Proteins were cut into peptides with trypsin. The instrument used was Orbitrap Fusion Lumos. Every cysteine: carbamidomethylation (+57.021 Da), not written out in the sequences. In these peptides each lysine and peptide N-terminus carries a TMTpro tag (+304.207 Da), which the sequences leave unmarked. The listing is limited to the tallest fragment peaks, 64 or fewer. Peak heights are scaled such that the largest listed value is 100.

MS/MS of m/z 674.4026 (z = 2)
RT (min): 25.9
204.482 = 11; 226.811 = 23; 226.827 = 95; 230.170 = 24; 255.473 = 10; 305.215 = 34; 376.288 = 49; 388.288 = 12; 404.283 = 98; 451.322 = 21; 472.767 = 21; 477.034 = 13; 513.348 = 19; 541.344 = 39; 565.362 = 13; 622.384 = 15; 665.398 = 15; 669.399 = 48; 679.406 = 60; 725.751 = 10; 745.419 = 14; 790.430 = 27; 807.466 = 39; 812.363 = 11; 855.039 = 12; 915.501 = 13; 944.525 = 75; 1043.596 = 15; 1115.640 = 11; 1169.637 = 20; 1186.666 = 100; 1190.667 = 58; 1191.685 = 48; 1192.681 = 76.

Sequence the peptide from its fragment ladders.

From precursor m/z 674.4026 and charge 2+, the neutral mass comes to 1346.791 Da.

y ladder, read from the C-terminal end, beginning with water plus a proton (19.018):
y1 451.322: +432.304 = K(+304.21)
y2 565.362: +114.040 = N
y3 622.384: +57.022 = G
y4 679.406: +57.022 = G
y5 807.466: +128.060 = Q
y6 944.525: +137.059 = H
The whole peptide (MH+) lies 403.27 above the last y ion, matching V with the terminal +304.21

Starting from a proton (1.007), the b series reads from the N-terminus:
b1 404.283: +403.276 = V with the terminal +304.21
b2 541.344: +137.061 = H
b3 669.399: +128.055 = Q

Peptide match VHQGGNK; calc. mass 1346.792 Da.

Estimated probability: 0.99
Interpreted peaks: y1+ = 451.32, y2+ = 565.36, y3+ = 622.38, y4+ = 679.41, y5+ = 807.47, y6+ = 944.53, y6++ = 472.77, b1+ = 404.28, b2+ = 541.34, b3+ = 669.40, y5-NH3+ = 790.43, a1+ = 376.29, a2+ = 513.35, parent-H2O++ = 665.40, tag ion = 305.22